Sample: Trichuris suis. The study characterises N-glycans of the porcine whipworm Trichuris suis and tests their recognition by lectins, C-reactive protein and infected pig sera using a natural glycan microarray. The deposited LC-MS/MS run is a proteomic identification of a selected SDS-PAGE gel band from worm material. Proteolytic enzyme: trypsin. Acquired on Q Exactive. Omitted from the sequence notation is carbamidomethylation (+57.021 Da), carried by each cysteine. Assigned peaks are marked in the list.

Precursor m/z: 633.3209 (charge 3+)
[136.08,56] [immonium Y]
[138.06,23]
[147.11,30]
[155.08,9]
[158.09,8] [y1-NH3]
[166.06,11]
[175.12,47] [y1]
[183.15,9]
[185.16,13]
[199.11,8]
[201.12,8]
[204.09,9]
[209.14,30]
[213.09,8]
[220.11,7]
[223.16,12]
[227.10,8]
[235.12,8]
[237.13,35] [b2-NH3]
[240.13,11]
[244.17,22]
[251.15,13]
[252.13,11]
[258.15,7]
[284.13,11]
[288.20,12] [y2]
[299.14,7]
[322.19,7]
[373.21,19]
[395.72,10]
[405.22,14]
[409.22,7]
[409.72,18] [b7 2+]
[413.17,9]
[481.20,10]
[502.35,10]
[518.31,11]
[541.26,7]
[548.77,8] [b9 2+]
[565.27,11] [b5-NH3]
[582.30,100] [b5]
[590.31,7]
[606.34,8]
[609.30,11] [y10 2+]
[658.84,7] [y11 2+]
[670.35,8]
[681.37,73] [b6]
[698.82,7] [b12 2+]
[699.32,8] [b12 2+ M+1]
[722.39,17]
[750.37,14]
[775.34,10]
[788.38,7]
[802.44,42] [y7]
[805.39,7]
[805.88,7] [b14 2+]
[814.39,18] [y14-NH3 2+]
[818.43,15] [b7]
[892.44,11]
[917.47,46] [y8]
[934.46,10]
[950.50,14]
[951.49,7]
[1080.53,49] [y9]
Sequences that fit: {"RPNVDVHYDGNEITIR": "confident, 99%"}
Modifications: none
Calculated mass: 1896.9442 Da
Error: -1.8 ppm
Share of listed intensity explained: 54%
Bond coverage: 8 of 15
Residues the ladder does not order: R1-D5, G10-E12, I13-T14